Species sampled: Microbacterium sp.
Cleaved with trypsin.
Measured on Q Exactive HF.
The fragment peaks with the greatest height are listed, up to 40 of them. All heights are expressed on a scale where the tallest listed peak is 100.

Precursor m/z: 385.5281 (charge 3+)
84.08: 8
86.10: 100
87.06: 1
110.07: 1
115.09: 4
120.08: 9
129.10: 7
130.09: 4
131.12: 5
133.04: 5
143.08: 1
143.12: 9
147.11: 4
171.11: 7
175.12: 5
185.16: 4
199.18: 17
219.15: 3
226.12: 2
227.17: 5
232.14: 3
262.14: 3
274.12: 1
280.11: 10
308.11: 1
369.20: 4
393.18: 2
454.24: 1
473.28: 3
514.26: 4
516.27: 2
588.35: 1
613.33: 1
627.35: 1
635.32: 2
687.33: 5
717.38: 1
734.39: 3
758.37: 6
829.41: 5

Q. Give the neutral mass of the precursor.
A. (m/z − 1.00728) × 3 = 1153.562 Da.

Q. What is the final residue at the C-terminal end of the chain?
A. Lysine, symbol K.

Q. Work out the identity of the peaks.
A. 147.11 y1+ +K, 262.14 y2+ +D, 393.18 y3+ +M, 635.32 y5+ +NK, 734.39 y6+ +V, 274.12 b2+ +IC[Carbamidomethyl], 129.10 y1-H2O+, 130.09 y1-NH3+, 280.11 internal C[Carbamidomethyl]F-CO, 308.11 internal C[Carbamidomethyl]F, 84.08 immonium K-NH3, 86.10 immonium L/I, 87.06 immonium N, 120.08 immonium F, 133.04 immonium C(cam)

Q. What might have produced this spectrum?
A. IC[Carbamidomethyl]FVNKMDK (99%)
Likely interfering peptide: IIVAAGNFHGR (3+, m/z 385.55): 175.12 y1+, 227.17 b2+, 232.14 y2+, 369.20 y3+, 516.27 y4+, 687.33 y6+, 758.37 y7+, 829.41 y8+